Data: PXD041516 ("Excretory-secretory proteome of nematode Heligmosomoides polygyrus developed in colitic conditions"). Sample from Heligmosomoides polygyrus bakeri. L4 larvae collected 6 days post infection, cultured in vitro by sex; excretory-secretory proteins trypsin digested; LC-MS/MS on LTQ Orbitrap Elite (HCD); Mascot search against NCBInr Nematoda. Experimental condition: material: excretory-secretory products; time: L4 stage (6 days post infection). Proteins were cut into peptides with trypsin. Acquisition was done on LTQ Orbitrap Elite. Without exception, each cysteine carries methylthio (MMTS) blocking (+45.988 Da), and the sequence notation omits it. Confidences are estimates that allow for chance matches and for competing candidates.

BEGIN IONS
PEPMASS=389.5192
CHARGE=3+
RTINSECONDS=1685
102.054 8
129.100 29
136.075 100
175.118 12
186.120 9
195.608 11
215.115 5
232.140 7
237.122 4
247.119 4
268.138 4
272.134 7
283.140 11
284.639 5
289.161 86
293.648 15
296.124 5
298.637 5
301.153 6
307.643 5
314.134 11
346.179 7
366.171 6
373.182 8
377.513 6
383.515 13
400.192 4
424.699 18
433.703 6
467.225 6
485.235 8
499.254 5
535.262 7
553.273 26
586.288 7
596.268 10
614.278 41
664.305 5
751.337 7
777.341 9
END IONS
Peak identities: y(1) at 175.118 | y(2) at 232.140 | y(3) at 289.161 | y(4)^2 at 195.608 | y(5) at 553.273 | y(8)^2 at 433.703 | b(3) at 301.153 | b(5) at 485.235 | b(6) at 614.278 | b(6)^2 at 307.643 | b(7) at 777.341 | y(2)-NH3 at 215.115 | y(3)-NH3 at 272.134 | y(4)-NH3 at 373.182 | y(5)-H2O at 535.262 | y(5)-H2O^2 at 268.138 | y(6)-H2O at 664.305 | y(7)-H2O at 751.337 | y(8)-H2O^2 at 424.699 | b(3)-H2O at 283.140 | b(5)-H2O at 467.225 | b(6)-H2O at 596.268 | b(6)-H2O^2 at 298.637 | parent-H2O^3 at 383.515 | internal PSE-H2O at 296.124 | internal PSE at 314.134 | Imm-E at 102.054 | Imm-Y at 136.075
Top hit: N[Deamidated]GKPSEYTGGR
Conf.: 0.99
Precursor error: -0.5 ppm
Explained intensity: 81%
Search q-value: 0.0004
Species: Heligmosomoides polygyrus
Neutral mass: 1165.536 Da